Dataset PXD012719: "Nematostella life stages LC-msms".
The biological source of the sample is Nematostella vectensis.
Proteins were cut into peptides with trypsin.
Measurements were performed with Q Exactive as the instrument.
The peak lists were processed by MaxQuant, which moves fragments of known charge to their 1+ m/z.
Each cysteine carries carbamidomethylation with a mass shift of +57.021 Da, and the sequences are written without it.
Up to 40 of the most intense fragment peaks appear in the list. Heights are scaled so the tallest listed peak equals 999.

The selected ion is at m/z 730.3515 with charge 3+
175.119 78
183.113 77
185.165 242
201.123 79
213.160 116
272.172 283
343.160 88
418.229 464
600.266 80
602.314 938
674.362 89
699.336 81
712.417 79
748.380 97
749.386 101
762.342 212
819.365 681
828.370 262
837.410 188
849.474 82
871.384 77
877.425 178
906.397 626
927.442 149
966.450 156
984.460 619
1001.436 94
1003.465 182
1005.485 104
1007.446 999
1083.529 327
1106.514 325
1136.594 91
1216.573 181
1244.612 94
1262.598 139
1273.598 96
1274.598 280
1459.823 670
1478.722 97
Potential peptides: {"VLDGEGQEVGVVTSGCPSPSSK": "99%"}
Elemental formula: C90H149N25O36S; Calculated monoisotopic mass: 2188.0318 Da; Cleavages seen: 12 of 21; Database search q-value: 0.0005; Protein: Aminomethyltransferase (NEMVEDRAFT_v1g137645, A7SY95); Protein's organism: Nematostella vectensis; Neutral mass: 2188.033 Da; Order not fixed by the main ion series: V1-L2, D3-Q7, P17-S18, P19-K22
Peaks accounted for: 183.113 = internal-VT-H2O; 185.165 = a_2; 201.123 = internal-VT; 213.160 = b_2; 418.229 = y_4; 602.314 = y_6; 699.336 = b_7; 762.342 = y_7; 819.365 = y_8; 828.370 = b_8; 906.397 = y_9; 927.442 = b_9; 966.450 = b_10-H2O; 984.460 = b_10; 1007.446 = y_10; 1083.529 = b_11; 1106.514 = y_11; 1262.598 = y_13